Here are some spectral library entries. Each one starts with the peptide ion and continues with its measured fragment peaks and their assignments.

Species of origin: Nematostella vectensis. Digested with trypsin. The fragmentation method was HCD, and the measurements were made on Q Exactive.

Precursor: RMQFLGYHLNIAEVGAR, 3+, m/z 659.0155
136.076 100 Y immonium
143.118 8
147.113 37
155.093 9
159.091 37
173.129 25
175.119 41 y(1)+
183.149 18
187.145 8
197.128 9
200.140 17 internal LN-CO
201.123 10
211.144 20
228.134 20 internal LN
242.149 7
244.092 8
244.165 26
251.150 8 internal HL
260.107 8 internal MQ
260.197 22
278.113 10
280.112 10
303.177 7 y(3)+
310.211 17
402.245 21 y(4)+
417.220 9
503.256 45
517.258 89 b(8)++
527.203 10
531.290 19 y(5)+
540.304 7 y(10)++
550.302 10
569.401 18
573.798 20 b(9)++
575.290 7
602.325 50 y(6)+
615.321 11
630.816 64 b(10)++
636.351 10
648.368 17
649.351 8
653.340 20 parent-NH3+++
653.672 27 parent-NH3+++ iso1
678.888 18
679.390 20
681.339 10
687.861 9
715.406 22 y(7)+
720.364 8
733.380 22 b(6)+
736.388 10
752.368 17
814.443 26
829.451 95 y(8)+
853.453 18
868.442 29
885.439 8
896.444 94 b(7)+
922.477 16
942.537 54 y(9)+
1019.537 26
1033.497 7 b(8)+
1147.633 9
1357.766 19
Match probability: 99%

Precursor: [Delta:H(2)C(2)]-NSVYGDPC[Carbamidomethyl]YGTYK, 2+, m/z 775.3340
113.071 12 a(1)+
115.087 2
120.081 5
129.102 2 y(1)-H2O+
135.946 2
136.076 20 Y immonium
138.054 2
141.066 7 b(1)+
147.113 6 y(1)+
165.066 5
175.119 3
182.093 7
183.076 15
185.129 2
193.061 2
197.127 2
200.086 2
200.103 30 a(2)+
210.087 100 b(2)-H2O+
210.107 3
213.088 2 internal DP
221.091 2 internal YG
228.075 3
228.098 80 b(2)+
231.098 2
238.119 2
239.101 2
240.134 2
258.091 8 internal PC[Carbamidomethyl]
264.134 2
281.160 17
282.143 17
284.125 2
291.144 5
299.171 37 a(3)+
309.156 38 b(3)-H2O+
310.138 2 b(3)-NH3+
310.176 2 y(2)+
327.166 31 b(3)+
336.118 5 internal YGD
411.225 3 y(3)+
421.154 2 internal PC[Carbamidomethyl]Y
437.149 2
468.245 13 y(4)+
561.216 2
631.312 10 y(5)+
677.843 2
724.276 2
734.380 2
756.268 2
783.456 2
791.346 2 y(6)+
791.890 2
841.402 2
870.377 5 y(7)-H2O+
871.510 2
888.391 90 y(7)+
914.329 5
1003.418 7 y(8)+
1060.441 23 y(9)+
1205.503 2 y(10)-H2O+
1206.507 3
1223.505 39 y(10)+
1322.567 6 y(11)+
Match probability: 90%